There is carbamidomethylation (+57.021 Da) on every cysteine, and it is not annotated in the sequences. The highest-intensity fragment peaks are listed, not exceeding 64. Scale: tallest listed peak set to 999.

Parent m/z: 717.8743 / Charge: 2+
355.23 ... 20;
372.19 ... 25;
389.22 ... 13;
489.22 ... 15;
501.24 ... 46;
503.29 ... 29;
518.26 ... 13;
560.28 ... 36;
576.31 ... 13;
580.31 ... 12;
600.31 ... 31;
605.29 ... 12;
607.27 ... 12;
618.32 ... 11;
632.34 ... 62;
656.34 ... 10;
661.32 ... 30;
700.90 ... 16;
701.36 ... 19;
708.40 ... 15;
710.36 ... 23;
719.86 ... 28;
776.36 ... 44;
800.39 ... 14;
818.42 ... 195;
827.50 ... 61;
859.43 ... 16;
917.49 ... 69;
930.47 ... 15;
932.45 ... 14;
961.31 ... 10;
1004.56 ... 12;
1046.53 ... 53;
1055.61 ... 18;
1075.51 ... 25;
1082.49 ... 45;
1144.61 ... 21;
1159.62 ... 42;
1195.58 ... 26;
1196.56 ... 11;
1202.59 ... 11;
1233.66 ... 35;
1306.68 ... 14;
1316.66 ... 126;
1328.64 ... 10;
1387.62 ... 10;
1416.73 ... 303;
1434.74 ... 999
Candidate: QFLEVWEK[+86.0368]NR
Confidence: 85%
Not ruled out: none in contention
Molecular formula: C66H99N17O19
Calculated mass: 1433.7303 Da
Precursor error: +2.6 ppm
Share of listed intensity explained: 60%
Bonds covered: 7 of 9
Taxon: Mus musculus
Ions assigned:
ion	m/z
b3-NH3+	372.19
b3+	389.22
b4-NH3+	501.24
y3+	503.29
b4+	518.26
y8++	580.31
b5-NH3+	600.31
y4+	632.34
y5+	818.42
y6+	917.49
b7+	932.45
y7+	1046.53
y8+	1159.62
y9+	1306.68
precursor+	1434.74

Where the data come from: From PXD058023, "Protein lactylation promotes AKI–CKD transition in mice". The sample was sourced from Mus musculus. Kidney tissue ground in liquid nitrogen and lysed in 8 M urea with deacetylase inhibitors (NAM, TSA). Proteins reduced with DTT, alkylated with iodoacetamide and digested with trypsin. Lactyl-lysine peptides enriched, analysed by LC-MS/MS on a timsTOF Pro. Recorded for this sample: material: kidney. Cleavage enzyme: trypsin. The spectra were recorded on timsTOF Pro. Peaks come from MaxQuant's processed lists, in which most multiply charged fragments are given as 1+.